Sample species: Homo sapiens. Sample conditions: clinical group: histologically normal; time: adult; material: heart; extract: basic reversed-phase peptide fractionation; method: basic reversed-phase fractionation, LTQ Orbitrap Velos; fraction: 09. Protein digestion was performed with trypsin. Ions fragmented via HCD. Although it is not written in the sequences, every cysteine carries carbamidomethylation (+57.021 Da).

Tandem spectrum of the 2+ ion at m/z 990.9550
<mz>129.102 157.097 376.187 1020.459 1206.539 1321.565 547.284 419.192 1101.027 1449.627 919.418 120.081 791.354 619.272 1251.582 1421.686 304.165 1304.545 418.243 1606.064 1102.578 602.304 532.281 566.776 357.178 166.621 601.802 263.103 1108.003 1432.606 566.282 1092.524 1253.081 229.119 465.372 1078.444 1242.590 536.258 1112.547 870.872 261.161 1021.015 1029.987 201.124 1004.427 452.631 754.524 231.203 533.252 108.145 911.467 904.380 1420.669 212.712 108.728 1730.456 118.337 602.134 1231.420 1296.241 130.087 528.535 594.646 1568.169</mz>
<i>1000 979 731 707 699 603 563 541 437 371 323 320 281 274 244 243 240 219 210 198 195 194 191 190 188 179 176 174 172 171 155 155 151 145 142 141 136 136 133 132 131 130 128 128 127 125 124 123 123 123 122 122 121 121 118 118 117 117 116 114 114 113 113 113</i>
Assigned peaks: 418.24 -> y3 | 547.28 -> y4 | 791.35 -> y6 | 919.42 -> y7 | 1020.46 -> y8 | 1206.54 -> y9 | 1321.57 -> y10 | 1449.63 -> y11 | 157.10 -> b1 | 304.17 -> b2 | 419.19 -> b3 | 532.28 -> b4 | 130.09 -> y1-NH3 | 1304.55 -> y10-NH3 | 1432.61 -> y11-NH3 | 129.10 -> a1 | 201.12 -> internal DL-CO | 229.12 -> internal DL | 263.10 -> internal FD | 357.18 -> internal DLQ | 376.19 -> internal FDL | 120.08 -> imm F
Candidate: [+43.0058]-IFDLQDWTQEDERDK, 99%
Mods: carbamylation on the N-terminus | Elemental formula: C85H125N23O32 | Calculated mass: 1979.8861 Da | Species: Homo sapiens | Measured neutral mass: 1979.895 Da | Stretches of unproven order: E10-D11, R13-K15